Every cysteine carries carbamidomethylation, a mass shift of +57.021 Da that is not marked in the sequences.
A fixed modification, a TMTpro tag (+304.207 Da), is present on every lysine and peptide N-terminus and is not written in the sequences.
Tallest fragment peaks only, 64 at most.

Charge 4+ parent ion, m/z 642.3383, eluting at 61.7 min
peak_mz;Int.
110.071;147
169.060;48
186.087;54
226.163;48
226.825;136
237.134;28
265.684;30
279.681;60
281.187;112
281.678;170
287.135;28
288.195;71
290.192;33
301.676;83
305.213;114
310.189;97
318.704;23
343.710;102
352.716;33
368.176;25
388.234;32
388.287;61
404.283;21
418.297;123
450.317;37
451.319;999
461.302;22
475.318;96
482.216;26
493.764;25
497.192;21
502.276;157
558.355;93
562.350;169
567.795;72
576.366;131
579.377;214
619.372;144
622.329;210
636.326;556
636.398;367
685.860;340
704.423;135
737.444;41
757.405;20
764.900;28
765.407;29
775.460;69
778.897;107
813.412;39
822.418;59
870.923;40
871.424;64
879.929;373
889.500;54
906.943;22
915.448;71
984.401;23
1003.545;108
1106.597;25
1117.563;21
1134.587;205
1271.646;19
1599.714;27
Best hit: LGTQANNMHVWSDATGQK
Posterior probability: 99%
Chemical formula: C98[13C]14H178N28[15N]4O34S | Theoretical neutral mass: 2565.3255 Da | Precursor mass error: -0.5 ppm | Matched intensity: 79% | Bond coverage: 17 of 17 | Stretches of unproven order: none
Peak assignments: 110.071 imm H, 186.087 int(AN), 226.163 y1^2+, 237.134 int(HV), 281.678 y2-NH3^2+, 287.135 int(GTQ), 290.192 y2^2+, 305.213 tag ion, 310.189 y3-NH3^2+, 318.704 y3^2+, 368.176 int(MHV), 418.297 b1, 451.319 y1, 475.318 b2, 482.216 int(NMHV), 497.192 int(NNMH), 558.355 b3-H2O, 562.350 y2-NH3, 576.366 b3, 579.377 y2, 619.372 y3-NH3, 636.326 b9^2+, 636.398 y3, 685.860 b10^2+, 704.423 b4, 737.444 y4, 775.460 b5, 778.897 b11^2+, 813.412 b12-H2O^2+, 822.418 b12^2+, 870.923 b13-H2O^2+, 871.424 b13-NH3^2+, 879.929 b13^2+, 889.500 b6, 915.448 b14^2+, 1003.545 b7, 1106.597 a8, 1117.563 b8-NH3, 1134.587 b8, 1271.646 b9

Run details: Digest: trypsin. Instrument for these spectra: Orbitrap Fusion Lumos.